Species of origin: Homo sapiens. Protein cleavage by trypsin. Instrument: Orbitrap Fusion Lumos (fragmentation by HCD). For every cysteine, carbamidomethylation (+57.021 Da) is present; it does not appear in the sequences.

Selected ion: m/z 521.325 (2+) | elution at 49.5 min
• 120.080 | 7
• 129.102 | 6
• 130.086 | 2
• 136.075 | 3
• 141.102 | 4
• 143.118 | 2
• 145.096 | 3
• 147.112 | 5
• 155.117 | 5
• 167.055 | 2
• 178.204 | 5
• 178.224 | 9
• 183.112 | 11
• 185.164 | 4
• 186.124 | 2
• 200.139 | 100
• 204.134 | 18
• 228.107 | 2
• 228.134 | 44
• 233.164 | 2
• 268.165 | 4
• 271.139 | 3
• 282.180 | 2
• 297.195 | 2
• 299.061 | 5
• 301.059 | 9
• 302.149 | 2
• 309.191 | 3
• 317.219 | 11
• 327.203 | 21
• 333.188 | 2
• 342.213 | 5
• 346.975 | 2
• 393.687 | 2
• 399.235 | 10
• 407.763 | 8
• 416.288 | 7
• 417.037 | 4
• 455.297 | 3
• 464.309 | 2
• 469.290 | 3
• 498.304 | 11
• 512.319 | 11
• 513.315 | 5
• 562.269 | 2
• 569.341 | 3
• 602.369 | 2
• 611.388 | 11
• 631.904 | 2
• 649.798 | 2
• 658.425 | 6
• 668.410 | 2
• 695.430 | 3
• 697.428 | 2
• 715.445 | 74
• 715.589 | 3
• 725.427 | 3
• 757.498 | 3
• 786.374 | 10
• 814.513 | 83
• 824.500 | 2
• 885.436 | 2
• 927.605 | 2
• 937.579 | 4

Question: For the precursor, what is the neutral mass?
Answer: Computed: 1040.635 Da. Method: (m/z − 1.00728) × 2.

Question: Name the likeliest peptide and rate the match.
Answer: {"NLVGK(gg)VIGK": "99%"}

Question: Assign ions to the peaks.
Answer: 200.14 = a2; 814.51 = y7; 715.45 = y6; 228.13 = b2; 327.20 = b3; 204.13 = y2; 317.22 = y3; 512.32 = parent-18(2+); 498.30 = internal-VGK(gg)V; 399.24 = internal-VGK(gg); 407.76 = y7(2+); 416.29 = y4; 129.10 = y1-18; 658.43 = y5; 342.21 = internal-K(gg)V; 147.11 = y1; 455.30 = internal-K(gg)VI; 725.43 = b6; 309.19 = b3-18; 130.09 = y1-17; 186.12 = y2-18; 464.31 = y8(2+); 927.61 = y8

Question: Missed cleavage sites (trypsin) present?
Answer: It has none.

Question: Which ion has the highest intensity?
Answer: Ion a2 is the peak at m/z 200.139: the first 2 residues (NL), charge 1+, minus CO.

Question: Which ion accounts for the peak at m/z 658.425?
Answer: That's y5 at m/z 658.425, in other words the last 5 residues (KVIGK), charge 1+.